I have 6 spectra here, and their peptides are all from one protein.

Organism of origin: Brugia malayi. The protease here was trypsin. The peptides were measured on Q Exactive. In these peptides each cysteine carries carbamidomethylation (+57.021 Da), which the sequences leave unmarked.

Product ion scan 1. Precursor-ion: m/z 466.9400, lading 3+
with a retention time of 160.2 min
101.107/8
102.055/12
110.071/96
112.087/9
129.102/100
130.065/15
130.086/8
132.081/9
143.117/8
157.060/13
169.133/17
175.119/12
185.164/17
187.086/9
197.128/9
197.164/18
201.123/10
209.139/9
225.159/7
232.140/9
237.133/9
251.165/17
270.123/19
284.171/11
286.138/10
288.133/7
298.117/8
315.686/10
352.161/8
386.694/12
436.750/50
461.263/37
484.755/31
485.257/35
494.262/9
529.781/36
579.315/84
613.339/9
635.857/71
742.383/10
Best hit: KLVADLEELRGR
P(correct): 99%
Identified fragments: y1 +R = 175.119; y2 +G = 232.140; y4²⁺ +LR = 251.165; y5²⁺ +E = 315.686; y7²⁺ +LE = 436.750; y8²⁺ +D = 494.262; y9²⁺ +A = 529.781; y10²⁺ +V = 579.315; y11²⁺ +L = 635.857; y5-NH3 = 613.339; y6-NH3 = 742.383; y8-H2O²⁺ = 485.257; b2-NH3 = 225.159; a1 = 101.107; p-NH3³⁺ = 461.263; internal VAD = 286.138; imm(E) = 102.055; imm(R-NH3) = 112.087

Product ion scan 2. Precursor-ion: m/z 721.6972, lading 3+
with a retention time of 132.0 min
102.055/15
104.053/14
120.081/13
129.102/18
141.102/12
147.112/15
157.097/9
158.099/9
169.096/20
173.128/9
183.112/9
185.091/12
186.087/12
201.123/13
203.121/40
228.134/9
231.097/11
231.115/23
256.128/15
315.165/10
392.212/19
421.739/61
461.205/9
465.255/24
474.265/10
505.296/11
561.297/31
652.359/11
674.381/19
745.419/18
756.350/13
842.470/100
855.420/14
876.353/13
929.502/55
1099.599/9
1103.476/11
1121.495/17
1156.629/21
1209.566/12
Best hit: MVTEMGSASIGGISPALSANAAK
P(correct): 99%
Identified fragments: y1 +K = 147.112; y5 = 474.265; y6 +S = 561.297; y7 +L = 674.381; y8 +A = 745.419; y9 +P = 842.470; y9²⁺ = 421.739; y10 +S = 929.502; y10²⁺ = 465.255; y12 +GI = 1099.599; y13 +G = 1156.629; b2 +MV = 231.115; b4 +TE = 461.205; b12 = 1121.495; y1-H2O = 129.102; y2-NH3 = 201.123; b9-H2O = 876.353; b12-H2O = 1103.476; a2 = 203.121; internal PA-CO = 141.102; internal SP-CO = 157.097; internal PA = 169.096; internal SP = 185.091; internal AN = 186.087; internal IGG = 228.134; internal TE = 231.097; internal SPA = 256.128; internal SIGG = 315.165; imm(E) = 102.055; imm(M) = 104.053

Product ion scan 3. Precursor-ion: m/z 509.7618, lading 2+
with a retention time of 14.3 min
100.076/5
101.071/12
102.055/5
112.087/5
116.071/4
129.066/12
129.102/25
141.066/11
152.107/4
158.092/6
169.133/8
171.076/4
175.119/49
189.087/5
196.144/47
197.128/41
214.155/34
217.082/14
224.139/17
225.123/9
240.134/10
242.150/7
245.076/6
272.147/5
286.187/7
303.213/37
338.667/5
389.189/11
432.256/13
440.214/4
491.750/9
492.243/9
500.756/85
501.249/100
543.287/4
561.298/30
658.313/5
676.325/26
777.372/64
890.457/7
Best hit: QLTDEEKR
P(correct): 99%
Identified fragments: y1 +R = 175.119; y2 +K = 303.213; y3 +E = 432.256; y4 +E = 561.298; y5 +D = 676.325; y5²⁺ = 338.667; y6 +T = 777.372; y6²⁺ = 389.189; y7 +L = 890.457; b2 +QL = 242.150; y1-NH3 = 158.092; y2-NH3 = 286.187; y4-H2O = 543.287; y4-H2O²⁺ = 272.147; y5-H2O = 658.313; b2-H2O = 224.139; b2-NH3 = 225.123; b4-H2O = 440.214; a1 = 101.071; a2 = 214.155; p-H2O²⁺ = 500.756; p-NH3²⁺ = 501.249; internal TD-CO = 189.087; internal TD = 217.082; internal DE = 245.076; imm(E) = 102.055; imm(R-NH3) = 112.087

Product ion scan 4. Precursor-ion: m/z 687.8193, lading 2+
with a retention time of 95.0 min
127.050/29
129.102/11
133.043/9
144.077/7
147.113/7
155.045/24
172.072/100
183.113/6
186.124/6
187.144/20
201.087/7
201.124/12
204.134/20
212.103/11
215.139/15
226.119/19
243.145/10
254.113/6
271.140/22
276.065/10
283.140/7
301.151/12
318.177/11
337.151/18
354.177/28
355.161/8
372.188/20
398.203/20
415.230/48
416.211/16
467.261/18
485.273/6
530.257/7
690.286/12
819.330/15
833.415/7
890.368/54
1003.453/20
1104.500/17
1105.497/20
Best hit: GNVTIAECDPNGK
P(correct): 99%
Identified fragments: y1 +K = 147.113; y2 +G = 204.134; y3 +N = 318.177; y4 +P = 415.230; y5 +D = 530.257; y6 +C = 690.286; y7 +E = 819.330; y8 +A = 890.368; y9 +I = 1003.453; y10 +T = 1104.500; b2 +GN = 172.072; b3 +V = 271.140; b4 +T = 372.188; b5 +I = 485.273; y1-H2O = 129.102; y2-H2O = 186.124; y3-NH3 = 301.151; y4-NH3 = 398.203; b2-NH3 = 155.045; b3-NH3 = 254.113; b4-H2O = 354.177; b4-NH3 = 355.161; b5-H2O = 467.261; a2 = 144.077; a3 = 243.145; internal VT-H2O = 183.113; internal TI-CO = 187.144; internal AE = 201.087; internal VT = 201.124; internal PN = 212.103; internal TI = 215.139; internal CD = 276.065; imm(C(cam)) = 133.043; y10 13C = 1105.497

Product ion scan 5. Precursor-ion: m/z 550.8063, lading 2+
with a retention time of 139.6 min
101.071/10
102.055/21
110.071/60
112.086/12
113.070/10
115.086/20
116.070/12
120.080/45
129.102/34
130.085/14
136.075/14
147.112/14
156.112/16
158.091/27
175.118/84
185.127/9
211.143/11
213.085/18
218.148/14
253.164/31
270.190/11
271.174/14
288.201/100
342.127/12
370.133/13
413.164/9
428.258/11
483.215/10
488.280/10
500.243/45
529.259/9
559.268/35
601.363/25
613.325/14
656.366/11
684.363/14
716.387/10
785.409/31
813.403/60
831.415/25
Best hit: LRDDLAEIR
P(correct): 99%
Identified fragments: y1 +R = 175.118; y2 +I = 288.201; y4 +AE = 488.280; y5 +L = 601.363; y6 +D = 716.387; y7 +D = 831.415; b2 +LR = 270.190; b4 +DD = 500.243; b5 +L = 613.325; b6 +A = 684.363; b7 +E = 813.403; y1-NH3 = 158.091; y2-NH3 = 271.174; b2-NH3 = 253.164; b4-NH3 = 483.215; a6 = 656.366; a7 = 785.409; internal LA = 185.127; imm(E) = 102.055; imm(R-NH3) = 112.086

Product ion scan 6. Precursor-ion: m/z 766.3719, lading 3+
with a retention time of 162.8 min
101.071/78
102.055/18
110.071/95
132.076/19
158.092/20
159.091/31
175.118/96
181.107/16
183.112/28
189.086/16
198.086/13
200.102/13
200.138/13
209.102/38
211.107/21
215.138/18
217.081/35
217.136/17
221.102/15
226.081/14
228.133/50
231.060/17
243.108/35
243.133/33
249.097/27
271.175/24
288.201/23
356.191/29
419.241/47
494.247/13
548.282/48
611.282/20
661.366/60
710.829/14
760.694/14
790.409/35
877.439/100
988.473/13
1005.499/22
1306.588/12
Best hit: INQWQHAIDDAQSELEMLR
P(correct): 99%
Identified fragments: y1 +R = 175.118; y2 +L = 288.201; y3 +M = 419.241; y4 +E = 548.282; y5 +L = 661.366; y6 +E = 790.409; y7 +S = 877.439; y8 +Q = 1005.499; y11 +DDA = 1306.588; b2 +IN = 228.133; b3 +Q = 356.191; b10²⁺ = 611.282; b12²⁺ +AQ = 710.829; y1-NH3 = 158.092; y2-NH3 = 271.175; y8-NH3 = 988.473; y8-H2O²⁺ = 494.247; b2-NH3 = 211.107; a2 = 200.138; p-NH3³⁺ = 760.694; internal HA-CO = 181.107; internal SE-CO = 189.086; internal AQ = 200.102; internal HA = 209.102; internal EL-CO = 215.138; internal SE = 217.081; internal DD = 231.060; internal NQ = 243.108; internal EL = 243.133; imm(Q) = 101.071; imm(E) = 102.055; imm(H) = 110.071; imm(W) = 159.091

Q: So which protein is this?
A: BMA-IFB-1, isoform b (bma-ifb-1, A0A0J9XVJ6).

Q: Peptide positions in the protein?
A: MVTEMGSASIGGISPALSANAAK (52-74), KLVADLEELRGR (110-121), LRDDLAEIR (161-169), INQWQHAIDDAQSELEMLR (186-204), QLTDEEKR (209-216), GNVTIAECDPNGK (478-490).

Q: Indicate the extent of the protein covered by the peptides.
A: 84/591 residues (14%).